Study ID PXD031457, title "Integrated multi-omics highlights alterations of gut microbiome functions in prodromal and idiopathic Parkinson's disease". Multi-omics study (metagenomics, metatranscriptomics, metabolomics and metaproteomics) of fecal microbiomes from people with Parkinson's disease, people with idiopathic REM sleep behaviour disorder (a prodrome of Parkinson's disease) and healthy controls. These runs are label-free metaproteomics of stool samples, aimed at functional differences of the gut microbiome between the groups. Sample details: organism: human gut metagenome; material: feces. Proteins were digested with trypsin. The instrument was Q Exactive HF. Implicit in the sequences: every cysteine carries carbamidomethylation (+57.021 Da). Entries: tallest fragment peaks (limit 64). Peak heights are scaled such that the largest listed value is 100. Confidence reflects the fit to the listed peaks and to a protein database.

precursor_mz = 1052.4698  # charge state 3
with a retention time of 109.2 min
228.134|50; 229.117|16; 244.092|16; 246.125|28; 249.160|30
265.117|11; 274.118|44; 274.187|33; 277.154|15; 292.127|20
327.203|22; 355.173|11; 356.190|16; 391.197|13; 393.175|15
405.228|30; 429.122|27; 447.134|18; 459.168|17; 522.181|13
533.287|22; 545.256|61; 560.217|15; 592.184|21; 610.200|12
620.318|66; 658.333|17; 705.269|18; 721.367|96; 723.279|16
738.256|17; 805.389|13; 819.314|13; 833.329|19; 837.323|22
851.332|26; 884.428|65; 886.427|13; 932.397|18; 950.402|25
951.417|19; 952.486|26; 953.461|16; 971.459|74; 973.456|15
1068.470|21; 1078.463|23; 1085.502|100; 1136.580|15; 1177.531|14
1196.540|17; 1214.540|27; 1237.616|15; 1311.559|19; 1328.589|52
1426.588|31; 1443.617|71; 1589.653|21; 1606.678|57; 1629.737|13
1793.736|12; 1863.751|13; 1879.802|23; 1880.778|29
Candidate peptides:
  IDDDTYQVQVVSWYDNENSYTSQMVR: very strong
Modifications: none; Chemical formula: C136H199N35O50S; Calculated mass: 3154.3826 Da; Precursor error: +1.6 ppm; Explained intensity: 75%; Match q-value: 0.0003; Order taken from the database: I1-D2, S12-W13, V25-R26
Matched peaks: 228.13 internal QV, 229.12 b(2), 244.09 internal NE, 246.13 internal SW-CO, 265.12 internal TY, 274.12 internal SW, 274.19 y(2), 292.13 internal YQ, 327.20 internal VQV, 356.19 internal QVQ, 391.20 internal YQV, 393.18 internal TYQ, 405.23 y(3), 447.13 internal DDDT, 459.17 b(4), 522.18 internal YDNE, 533.29 y(4), 560.22 b(5), 620.32 y(5), 705.27 b(6)-H2O, 721.37 y(6), 723.28 b(6), 833.33 b(7)-H2O, 851.33 b(7), 884.43 y(7), 932.40 b(8)-H2O, 950.40 b(8), 953.46 y(8)-H2O, 971.46 y(8), 1068.47 y(9)-NH3, 1078.46 b(9), 1085.50 y(9), 1177.53 b(10), 1196.54 y(10)-H2O, 1214.54 y(10), 1311.56 y(11)-NH3, 1328.59 y(11), 1426.59 y(12)-NH3, 1443.62 y(12), 1589.65 y(13)-NH3, 1606.68 y(13), 1879.80 y(15)